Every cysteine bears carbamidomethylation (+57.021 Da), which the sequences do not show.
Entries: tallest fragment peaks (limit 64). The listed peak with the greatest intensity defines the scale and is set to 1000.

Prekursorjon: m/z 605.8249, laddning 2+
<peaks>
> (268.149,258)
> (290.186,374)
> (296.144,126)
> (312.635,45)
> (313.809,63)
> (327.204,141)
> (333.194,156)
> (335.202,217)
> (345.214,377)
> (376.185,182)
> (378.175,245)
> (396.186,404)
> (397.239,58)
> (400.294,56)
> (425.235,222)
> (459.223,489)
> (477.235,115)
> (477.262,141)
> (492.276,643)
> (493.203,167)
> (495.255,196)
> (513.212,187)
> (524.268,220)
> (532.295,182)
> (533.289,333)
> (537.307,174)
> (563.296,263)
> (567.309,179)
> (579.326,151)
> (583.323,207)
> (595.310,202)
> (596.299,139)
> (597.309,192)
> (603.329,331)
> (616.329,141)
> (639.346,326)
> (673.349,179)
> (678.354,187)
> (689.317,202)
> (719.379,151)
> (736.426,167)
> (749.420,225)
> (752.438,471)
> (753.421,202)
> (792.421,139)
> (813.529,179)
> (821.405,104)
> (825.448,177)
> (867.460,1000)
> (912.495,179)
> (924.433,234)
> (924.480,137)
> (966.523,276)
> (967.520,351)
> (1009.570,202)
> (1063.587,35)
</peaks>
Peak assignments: 327.204 -> y_3-18, 345.214 -> y_3, 376.185 -> internal DIF, 425.235 -> y_7-18^2+, 459.223 -> b_4, 492.276 -> y_4, 532.295 -> y_9^2+, 597.309 -> precursor-17^2+, 639.346 -> y_5, 719.379 -> b_6, 752.438 -> y_6, 867.460 -> y_7, 966.523 -> y_8, 1063.587 -> y_9
Proposed peptides:
1) FPVDIFFTPK, 0.98
Chemical formula: C62H87N11O14; Cleavages seen: 7 of 9; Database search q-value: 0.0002; Order not shown by the fragments: T8-K10

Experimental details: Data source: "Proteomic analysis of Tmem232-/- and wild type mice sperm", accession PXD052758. Source organism: Mus musculus. Sample details: material: sperm from caudal epididymis; time: 8 weeks old; multiplexed genotypes: Tmem232 knockout and wild type. Proteins were proteolysed with trypsin. Recorded on timsTOF Pro. These are deconvoluted peaks, so an ion of higher charge, the precursor included, can appear at its 1+ m/z.